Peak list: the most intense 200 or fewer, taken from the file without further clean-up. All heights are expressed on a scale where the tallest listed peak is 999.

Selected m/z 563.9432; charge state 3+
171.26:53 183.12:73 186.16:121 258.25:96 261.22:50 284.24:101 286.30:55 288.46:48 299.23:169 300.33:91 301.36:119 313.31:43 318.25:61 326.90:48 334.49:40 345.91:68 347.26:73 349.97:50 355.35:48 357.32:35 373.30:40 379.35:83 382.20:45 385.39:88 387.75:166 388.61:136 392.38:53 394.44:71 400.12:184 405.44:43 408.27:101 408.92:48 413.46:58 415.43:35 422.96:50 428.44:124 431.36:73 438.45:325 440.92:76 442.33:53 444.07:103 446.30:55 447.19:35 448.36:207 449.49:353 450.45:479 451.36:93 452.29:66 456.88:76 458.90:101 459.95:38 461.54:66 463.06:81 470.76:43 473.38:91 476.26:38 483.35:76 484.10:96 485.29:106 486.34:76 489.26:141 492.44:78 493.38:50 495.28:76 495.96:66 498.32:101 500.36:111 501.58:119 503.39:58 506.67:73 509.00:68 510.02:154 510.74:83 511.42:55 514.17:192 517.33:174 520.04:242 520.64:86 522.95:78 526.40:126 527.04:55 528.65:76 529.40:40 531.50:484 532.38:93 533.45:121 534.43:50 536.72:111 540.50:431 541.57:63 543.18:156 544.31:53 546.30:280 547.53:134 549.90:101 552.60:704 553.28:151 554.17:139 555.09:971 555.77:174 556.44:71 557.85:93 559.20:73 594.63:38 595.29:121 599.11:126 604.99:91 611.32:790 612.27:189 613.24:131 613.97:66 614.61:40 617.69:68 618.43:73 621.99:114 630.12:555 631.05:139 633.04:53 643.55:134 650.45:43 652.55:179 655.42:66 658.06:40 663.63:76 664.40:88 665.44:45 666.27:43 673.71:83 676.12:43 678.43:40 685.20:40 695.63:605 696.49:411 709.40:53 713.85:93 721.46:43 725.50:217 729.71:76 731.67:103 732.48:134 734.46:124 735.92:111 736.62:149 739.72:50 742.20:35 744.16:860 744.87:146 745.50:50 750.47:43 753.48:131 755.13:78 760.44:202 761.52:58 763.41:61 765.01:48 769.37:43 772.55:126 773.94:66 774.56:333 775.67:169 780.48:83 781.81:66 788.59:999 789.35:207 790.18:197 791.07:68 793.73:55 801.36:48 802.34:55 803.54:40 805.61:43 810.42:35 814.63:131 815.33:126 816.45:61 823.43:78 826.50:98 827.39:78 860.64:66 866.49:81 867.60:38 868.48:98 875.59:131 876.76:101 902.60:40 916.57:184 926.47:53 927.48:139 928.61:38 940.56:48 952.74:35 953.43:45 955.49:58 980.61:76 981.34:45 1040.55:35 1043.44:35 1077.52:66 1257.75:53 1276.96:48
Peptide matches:
- GKPNSPAYTYYTAEK, 99%
Mods: none; Chemical formula: C77H112N18O25; Error: +1.9 ppm; Bonds covered: 9 of 14; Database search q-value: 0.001; Measured neutral mass: 1688.808 Da; Order taken from the database: G1-K2, P3-P6, A13-E14
Peak annotations:
347.26	y3
448.36	y4
611.32	y5
774.56	y6
875.59	y7
438.45	y7++
520.04	y8++
555.09	y9++
186.16	b2
652.55	b7
408.27	b8++
916.57	b9
458.90	b9++
540.50	b10++
621.99	b11++
772.55	b14++
258.25	y2-H2O
531.50	b10-H2O++
612.27	y5 isotope
775.67	y6 isotope

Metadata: The study's record names Bathymodiolus thermophilus and Bathymodiolus azoricus. The sample: material: gill tissue. Proteins were cut into peptides with trypsin. Low-resolution MS/MS; allow 0.5 m/z on fragment masses.